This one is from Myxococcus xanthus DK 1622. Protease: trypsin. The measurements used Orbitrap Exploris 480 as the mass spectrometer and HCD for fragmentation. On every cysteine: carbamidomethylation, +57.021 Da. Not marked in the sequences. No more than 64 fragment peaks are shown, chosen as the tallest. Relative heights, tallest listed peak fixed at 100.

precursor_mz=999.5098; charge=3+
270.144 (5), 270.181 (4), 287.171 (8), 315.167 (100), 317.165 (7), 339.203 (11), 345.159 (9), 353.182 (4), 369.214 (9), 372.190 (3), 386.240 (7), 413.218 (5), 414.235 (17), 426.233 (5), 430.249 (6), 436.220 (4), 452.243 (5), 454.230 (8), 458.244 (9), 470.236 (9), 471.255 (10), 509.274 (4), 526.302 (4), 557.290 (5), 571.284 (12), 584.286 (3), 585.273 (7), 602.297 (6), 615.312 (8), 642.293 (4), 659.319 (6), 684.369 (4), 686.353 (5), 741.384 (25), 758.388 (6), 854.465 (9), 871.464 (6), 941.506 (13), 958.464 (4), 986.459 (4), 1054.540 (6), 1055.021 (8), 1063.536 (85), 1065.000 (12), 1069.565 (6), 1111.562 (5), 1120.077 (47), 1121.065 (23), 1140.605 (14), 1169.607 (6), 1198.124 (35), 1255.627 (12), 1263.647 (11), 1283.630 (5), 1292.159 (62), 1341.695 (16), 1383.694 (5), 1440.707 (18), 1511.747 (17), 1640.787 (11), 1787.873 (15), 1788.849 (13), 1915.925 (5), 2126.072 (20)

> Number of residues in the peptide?
The peptide has 29 residues.

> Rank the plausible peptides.
* SNLVGMGVLPLQFEAGQDAQSLGLTGHEK (99%)

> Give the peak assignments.
internal LVG 270.181
a(3) 287.171
b(3) 315.167
internal PLQ 339.203
internal VGMG 345.159
a(4) 386.240
y(3) 413.218
b(4) 414.235
b(5)-NH3 454.230
y(4) 470.236
b(5) 471.255
y(5) 571.284
b(6)-H2O 584.286
b(6)-NH3 585.273
b(6) 602.297
internal PLQFE 615.312
b(7)-NH3 642.293
b(7) 659.319
y(6) 684.369
internal PLQFEA 686.353
y(7) 741.384
b(8) 758.388
y(8) 854.465
b(9) 871.464
y(9) 941.506
y(18)^2 958.464
y(20)-H2O^2 1054.540
y(20)-NH3^2 1055.021
y(20)^2 1063.536
y(10) 1069.565
y(21)-NH3^2 1111.562
y(21)^2 1120.077
y(11) 1140.605
y(22)^2 1169.607
y(23)^2 1198.124
y(12) 1255.627
y(24)^2 1263.647
y(25)-NH3^2 1283.630
y(25)^2 1292.159
y(26)^2 1341.695
y(13) 1383.694
y(14) 1440.707
y(15) 1511.747
y(16) 1640.787
y(17) 1787.873
y(18) 1915.925
y(20) 2126.072

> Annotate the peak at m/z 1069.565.
At m/z 1069.565: y(10), corresponding to the last 10 residues (QSLGLTGHEK), charge 1+.

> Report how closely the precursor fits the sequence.
The expected m/z is 999.5097, making the error +0.1 ppm.

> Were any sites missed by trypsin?
None were missed.

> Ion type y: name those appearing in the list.
y3, y4, y5, y6, y7, y8, y9, y10, y11, y12, y13, y14, y15, y16, y17, y18, y20, y21, y22, y23, y24, y25 and y26.